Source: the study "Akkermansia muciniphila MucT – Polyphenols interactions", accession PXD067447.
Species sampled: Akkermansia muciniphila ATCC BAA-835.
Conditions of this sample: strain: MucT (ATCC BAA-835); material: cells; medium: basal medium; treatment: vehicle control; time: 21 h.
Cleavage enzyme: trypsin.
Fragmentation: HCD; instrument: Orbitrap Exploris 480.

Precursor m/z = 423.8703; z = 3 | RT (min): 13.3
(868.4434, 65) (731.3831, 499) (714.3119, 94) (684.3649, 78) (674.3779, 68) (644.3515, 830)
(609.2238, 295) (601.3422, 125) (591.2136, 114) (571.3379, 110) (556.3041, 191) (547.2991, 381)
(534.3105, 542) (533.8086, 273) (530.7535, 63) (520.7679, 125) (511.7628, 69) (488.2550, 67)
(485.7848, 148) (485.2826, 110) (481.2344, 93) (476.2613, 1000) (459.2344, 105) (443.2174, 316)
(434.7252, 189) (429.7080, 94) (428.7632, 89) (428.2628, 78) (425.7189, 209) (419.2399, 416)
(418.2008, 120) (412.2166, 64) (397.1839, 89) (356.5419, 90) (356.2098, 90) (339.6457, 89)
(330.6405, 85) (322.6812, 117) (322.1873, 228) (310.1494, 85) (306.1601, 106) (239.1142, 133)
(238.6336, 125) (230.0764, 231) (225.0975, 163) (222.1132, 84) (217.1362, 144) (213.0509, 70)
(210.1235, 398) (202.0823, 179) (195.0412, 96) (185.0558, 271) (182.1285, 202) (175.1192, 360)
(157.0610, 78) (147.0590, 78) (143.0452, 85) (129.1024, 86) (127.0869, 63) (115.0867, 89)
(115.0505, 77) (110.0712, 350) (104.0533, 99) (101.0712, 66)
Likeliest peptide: DNATHSPAGPFR - confident, 99%
Chemical formula: C54H80N18O18
Error: -0.6 ppm
Share of listed intensity explained: 58%
Bond coverage: 9 of 11
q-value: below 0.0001
Protein's organism: Akkermansia muciniphila
Neutral mass: 1268.589 Da
Residues the ladder does not order: D1-N2, A3-T4
Peak labels: y4 476.2613, y6 644.3515, y7 731.3831, y3 419.2399, y3^2 210.1235, y5 547.2991, y1 175.1192, immonium H 110.0712, b6-NH3 609.2238, b2 230.0764, y2 322.1873, y8-H2O^2 425.7189, y8^2 434.7252, a2 202.0823, internal-HS 225.0975, internal-TH 239.1142, y4^2 238.6336, y10^2 520.7679, y6^2 322.6812, y4-NH3 459.2344, internal-ATHS 397.1839, internal-ATH 310.1494, b2-NH3 213.0509, y10-H2O^2 511.7628, y8 868.4434